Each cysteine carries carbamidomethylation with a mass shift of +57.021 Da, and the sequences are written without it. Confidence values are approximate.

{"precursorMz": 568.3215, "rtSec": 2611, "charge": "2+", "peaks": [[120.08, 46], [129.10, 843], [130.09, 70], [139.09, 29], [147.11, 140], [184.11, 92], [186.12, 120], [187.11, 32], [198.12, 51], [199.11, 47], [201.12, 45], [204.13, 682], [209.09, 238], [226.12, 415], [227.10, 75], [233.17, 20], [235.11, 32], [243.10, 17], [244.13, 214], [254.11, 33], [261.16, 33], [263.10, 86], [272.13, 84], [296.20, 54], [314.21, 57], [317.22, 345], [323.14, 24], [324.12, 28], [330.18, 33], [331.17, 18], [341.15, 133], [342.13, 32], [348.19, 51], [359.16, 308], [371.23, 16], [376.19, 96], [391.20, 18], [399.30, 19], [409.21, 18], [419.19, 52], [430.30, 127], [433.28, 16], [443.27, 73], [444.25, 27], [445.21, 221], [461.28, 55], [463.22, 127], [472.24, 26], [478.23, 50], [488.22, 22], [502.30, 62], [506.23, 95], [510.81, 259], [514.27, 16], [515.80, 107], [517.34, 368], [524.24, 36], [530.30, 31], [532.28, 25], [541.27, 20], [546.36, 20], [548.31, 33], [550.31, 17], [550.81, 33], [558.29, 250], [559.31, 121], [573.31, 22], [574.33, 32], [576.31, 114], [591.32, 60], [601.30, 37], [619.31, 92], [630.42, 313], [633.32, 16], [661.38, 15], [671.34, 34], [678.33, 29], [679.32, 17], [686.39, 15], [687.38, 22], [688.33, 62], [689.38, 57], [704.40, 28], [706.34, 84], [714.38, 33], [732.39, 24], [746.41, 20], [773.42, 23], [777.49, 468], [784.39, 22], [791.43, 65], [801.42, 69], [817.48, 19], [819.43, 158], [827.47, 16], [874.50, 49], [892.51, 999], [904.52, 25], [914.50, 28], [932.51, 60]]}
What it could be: {"DKDFLSLIGK": "very strong, 99%"}
Chemical formula: C52H86N12O16
Calculated monoisotopic mass: 1134.6285 Da
Matched intensity: 78%
Cleavages seen: 9 of 9
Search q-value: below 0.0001
Precursor neutral mass: 1134.628 Da
Order not shown by the fragments: none
Fragment matches:
mz,ion
120.08,Imm-F
129.10,y1-H2O
130.09,y1-NH3
147.11,y1
186.12,y2-H2O
187.11,y2-NH3
201.12,int. LS
204.13,y2
226.12,b2-H2O
227.10,b2-NH3
233.17,int. FL-CO
235.11,int. DF-CO
244.13,b2
261.16,int. FL
263.10,int. DF
296.20,int. LSL-H2O
314.21,int. LSL
317.22,y3
330.18,int. FLS-H2O
331.17,a3
341.15,b3-H2O
342.13,b3-NH3
348.19,int. FLS
359.16,b3
371.23,int. SLIG
376.19,int. DFL
391.20,int. KDF
430.30,y4
461.28,int. FLSL
463.22,int. DFLS
478.23,a4
488.22,b4-H2O
502.30,y9-NH3^2
506.23,b4
510.81,y9^2
517.34,y5
559.31,precursor-H2O^2
591.32,a5
601.30,b5-H2O
619.31,b5
630.42,y6
688.33,b6-H2O
706.34,b6
777.49,y7
791.43,a7
801.42,b7-H2O
819.43,b7
874.50,y8-H2O
892.51,y8
904.52,a8
914.50,b8-H2O
932.51,b8

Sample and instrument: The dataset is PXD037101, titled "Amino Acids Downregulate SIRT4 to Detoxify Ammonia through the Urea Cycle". The sample derives from Mus musculus. The sample: material: liver; extract: carbamyl-lysine peptide immunoenrichment. Digestion: trypsin. How were the spectra acquired? On Orbitrap Fusion Lumos, using HCD.